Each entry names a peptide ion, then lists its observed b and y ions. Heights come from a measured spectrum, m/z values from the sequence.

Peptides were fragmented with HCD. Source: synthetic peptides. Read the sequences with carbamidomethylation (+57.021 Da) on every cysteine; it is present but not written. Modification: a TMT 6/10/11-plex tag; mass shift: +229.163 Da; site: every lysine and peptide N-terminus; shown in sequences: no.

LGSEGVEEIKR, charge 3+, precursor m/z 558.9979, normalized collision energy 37
175.119	78	y1
266.692	6	y2^2
323.234	58	y3^2
343.254	32	b1
387.755	80	y4^2
400.276	13	b2
452.277	8	y5^2
487.308	20	b3
501.811	4	y6^2
530.322	81	y7^2
532.377	6	y2
594.843	7	y8^2
616.350	40	b4
638.359	13	y9^2
666.870	100	y10^2
673.372	91	b5
750.937	67	b10^2
772.440	38	b6
901.483	34	b7
903.546	12	y5
1030.525	26	b8
1059.636	7	y7
1143.609	5	b9
1188.679	3	y8
1275.711	2	y9
1332.732	7	y10

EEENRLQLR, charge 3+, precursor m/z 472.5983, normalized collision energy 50
175.119	100	y1
288.203	22	y2
343.227	2	y5^2
359.213	66	b1
400.248	7	y6^2
416.262	29	y3
444.225	18	b5^2
464.770	2	y7^2
488.255	54	b2
500.767	1	b6^2
529.346	27	y4
617.298	22	b3
731.341	15	b4

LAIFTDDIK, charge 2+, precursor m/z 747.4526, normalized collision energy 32
343.254	54	b1
376.276	37	y1
414.291	67	b2
489.360	100	y2
527.375	66	b3
604.387	48	y3
674.444	27	b4
719.414	16	y4
775.492	10	b5
820.461	31	y5
890.518	34	b6
967.530	58	y6
1005.545	67	b7
1080.614	28	y7
1118.630	13	b8
1151.651	45	y8

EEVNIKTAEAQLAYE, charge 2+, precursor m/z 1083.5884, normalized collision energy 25
311.124	3	y2
359.213	3	b1
488.255	4	b2
495.245	2	y4
587.324	3	b3
623.304	3	y5
636.882	2	b7^2
672.400	3	b8^2
694.341	1	y6
701.367	3	b4
736.922	17	b9^2
772.440	8	b10^2
814.451	4	b5
836.470	39	b11^2
893.012	62	b12^2
928.530	100	b13^2
1010.062	55	b14^2
1171.709	3	b6
1272.756	1	b7
1343.793	2	b8
1472.836	1	b9